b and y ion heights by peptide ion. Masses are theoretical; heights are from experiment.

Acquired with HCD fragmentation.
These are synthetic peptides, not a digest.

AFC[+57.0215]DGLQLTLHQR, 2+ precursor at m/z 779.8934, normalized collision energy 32
mz=175.1190 h=16 annotation=y1+
mz=219.1128 h=16 annotation=b2+
mz=303.1775 h=31 annotation=y2+
mz=379.1435 h=13 annotation=b3+
mz=440.2365 h=47 annotation=y3+
mz=494.1704 h=5 annotation=b4+
mz=533.3118 h=14 annotation=y9++
mz=551.1918 h=8 annotation=b5+
mz=553.3205 h=29 annotation=y4+
mz=590.8253 h=3 annotation=y10++
mz=654.3682 h=74 annotation=y5+
mz=664.2759 h=10 annotation=b6+
mz=670.8406 h=38 annotation=y11++
mz=744.3748 h=10 annotation=y12++
mz=767.4523 h=69 annotation=y6+
mz=792.3345 h=6 annotation=b7+
mz=895.5108 h=100 annotation=y7+
mz=1008.5949 h=21 annotation=y8+
mz=1065.6163 h=53 annotation=y9+
mz=1180.6433 h=50 annotation=y10+
mz=1340.6740 h=36 annotation=y11+

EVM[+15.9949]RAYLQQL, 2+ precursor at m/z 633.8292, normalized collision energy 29
mz=132.1019 h=9 annotation=y1+
mz=229.1183 h=4 annotation=b2+
mz=260.1605 h=31 annotation=y2+
mz=376.1537 h=1 annotation=b3+
mz=383.6812 h=4 annotation=b6++
mz=388.2191 h=6 annotation=y3+
mz=440.2233 h=9 annotation=b7++
mz=501.3031 h=2 annotation=y4+
mz=504.2526 h=14 annotation=b8++
mz=532.2548 h=6 annotation=b4+
mz=568.2819 h=12 annotation=b9++
mz=603.2919 h=13 annotation=b5+
mz=766.3552 h=50 annotation=b6+
mz=879.4393 h=86 annotation=b7+
mz=891.5047 h=4 annotation=y7+
mz=1007.4979 h=100 annotation=b8+
mz=1038.5400 h=8 annotation=y8+
mz=1135.5564 h=9 annotation=b9+

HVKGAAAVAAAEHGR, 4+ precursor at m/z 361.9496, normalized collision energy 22
mz=175.1190 h=3 annotation=y1+
mz=183.1184 h=1 annotation=b3++
mz=185.1033 h=20 annotation=y3++
mz=211.6292 h=1 annotation=b4++
mz=232.1404 h=18 annotation=y2+
mz=237.1346 h=12 annotation=b2+
mz=247.1477 h=11 annotation=b5++
mz=249.6246 h=5 annotation=y4++
mz=270.8121 h=8 annotation=y8+++
mz=282.6663 h=21 annotation=b6++
mz=285.1432 h=18 annotation=y5++
mz=318.1848 h=21 annotation=b7++
mz=320.6617 h=32 annotation=y6++
mz=356.1803 h=100 annotation=y7++
mz=365.2296 h=3 annotation=b3+
mz=367.7190 h=14 annotation=b8++
mz=369.1993 h=41 annotation=y3+
mz=403.2376 h=21 annotation=b9++
mz=403.5547 h=2 annotation=y13+++
mz=405.2194 h=2 annotation=b13+++
mz=405.7145 h=43 annotation=y8++
mz=422.2510 h=4 annotation=b4+
mz=424.2266 h=1 annotation=b14+++
mz=436.5775 h=6 annotation=y14+++
mz=438.7561 h=22 annotation=b10++
mz=441.2330 h=29 annotation=y9++
mz=474.2747 h=7 annotation=b11++
mz=476.7516 h=12 annotation=y10++
mz=493.2881 h=10 annotation=b5+
mz=498.2419 h=21 annotation=y4+
mz=512.2701 h=1 annotation=y11++
mz=538.7960 h=3 annotation=b12++
mz=540.7809 h=3 annotation=y12++
mz=564.3253 h=11 annotation=b6+
mz=569.2791 h=26 annotation=y5+
mz=635.3624 h=13 annotation=b7+
mz=640.3162 h=21 annotation=y6+
mz=711.3533 h=17 annotation=y7+
mz=734.4308 h=2 annotation=b8+
mz=810.4217 h=1 annotation=y8+